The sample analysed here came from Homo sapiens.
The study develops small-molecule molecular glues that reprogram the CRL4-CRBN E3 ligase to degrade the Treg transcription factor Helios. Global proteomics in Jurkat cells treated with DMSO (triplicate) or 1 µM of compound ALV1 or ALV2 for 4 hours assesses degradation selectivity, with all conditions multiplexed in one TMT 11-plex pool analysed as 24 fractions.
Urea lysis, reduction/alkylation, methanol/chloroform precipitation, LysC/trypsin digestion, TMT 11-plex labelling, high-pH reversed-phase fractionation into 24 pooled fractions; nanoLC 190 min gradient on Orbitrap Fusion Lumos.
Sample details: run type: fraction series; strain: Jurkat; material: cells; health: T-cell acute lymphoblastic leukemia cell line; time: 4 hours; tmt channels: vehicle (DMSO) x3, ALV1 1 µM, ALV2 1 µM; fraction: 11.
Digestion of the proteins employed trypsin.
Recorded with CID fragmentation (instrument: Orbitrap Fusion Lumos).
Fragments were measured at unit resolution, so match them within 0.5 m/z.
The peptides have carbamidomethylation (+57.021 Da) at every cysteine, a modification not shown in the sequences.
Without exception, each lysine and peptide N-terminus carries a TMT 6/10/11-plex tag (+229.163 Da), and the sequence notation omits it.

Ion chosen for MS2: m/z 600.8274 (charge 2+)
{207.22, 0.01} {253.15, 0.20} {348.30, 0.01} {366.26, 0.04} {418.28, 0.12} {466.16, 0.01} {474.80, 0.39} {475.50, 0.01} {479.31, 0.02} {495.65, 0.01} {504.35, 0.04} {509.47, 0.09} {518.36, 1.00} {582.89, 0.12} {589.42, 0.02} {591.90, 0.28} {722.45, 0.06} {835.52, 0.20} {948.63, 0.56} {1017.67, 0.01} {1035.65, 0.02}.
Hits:
1. YNSQLLSF, 99%
Mods: only the fixed ones
Formula: C53[13C]4H86N11[15N]O16
Error: +1.1 ppm
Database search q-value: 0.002
From protein: Transferrin receptor protein 1 (TFRC, P02786)
Position in protein: 614-621
Precursor neutral mass: 1199.640 Da
Order not shown by the fragments: Y1-Q4
Annotation:
* 253.15 = y2
* 366.26 = y3
* 589.42 = y5-H2O
* 591.90 = precursor-H2O(2+)
* 722.45 = b4
* 835.52 = b5
* 948.63 = b6
* 1017.67 = b7-H2O
* 1035.65 = b7